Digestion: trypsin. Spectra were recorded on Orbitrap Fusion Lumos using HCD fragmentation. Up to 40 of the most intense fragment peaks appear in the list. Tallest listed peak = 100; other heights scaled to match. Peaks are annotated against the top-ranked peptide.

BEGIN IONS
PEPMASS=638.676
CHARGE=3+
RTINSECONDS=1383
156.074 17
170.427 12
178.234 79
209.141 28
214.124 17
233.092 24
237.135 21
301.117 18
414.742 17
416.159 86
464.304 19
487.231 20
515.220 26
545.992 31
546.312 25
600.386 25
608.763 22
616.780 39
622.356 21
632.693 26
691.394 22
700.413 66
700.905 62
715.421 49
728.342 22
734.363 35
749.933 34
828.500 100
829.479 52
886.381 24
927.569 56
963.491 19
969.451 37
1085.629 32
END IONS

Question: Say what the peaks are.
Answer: 600.386 [y5], 715.421 [y6], 828.500 [y7], 927.569 [y8], 1085.629 [y10], 622.356 [y12^2+], 700.413 [y14^2+], 749.933 [y15^2+], 416.159 [b3], 515.220 [b4], 728.342 [b7], 691.394 [y14-H2O^2+], 969.451 [b10-H2O], 487.231 [a4], 209.141 [internal HV-CO], 237.135 [internal HV]

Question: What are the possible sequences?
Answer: YDHVGVGTGTVIDRPSIK
Posterior probability: 99%

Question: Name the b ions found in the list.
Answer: b3, b4 and b7.

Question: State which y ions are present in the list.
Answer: y5, y6, y7, y8, y10, y12, y14 and y15.

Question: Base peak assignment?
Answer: The ion y7 gives the peak at m/z 828.500; it corresponds to the last 7 residues (IDRPSIK), charge 1+.

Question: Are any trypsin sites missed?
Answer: No site was missed.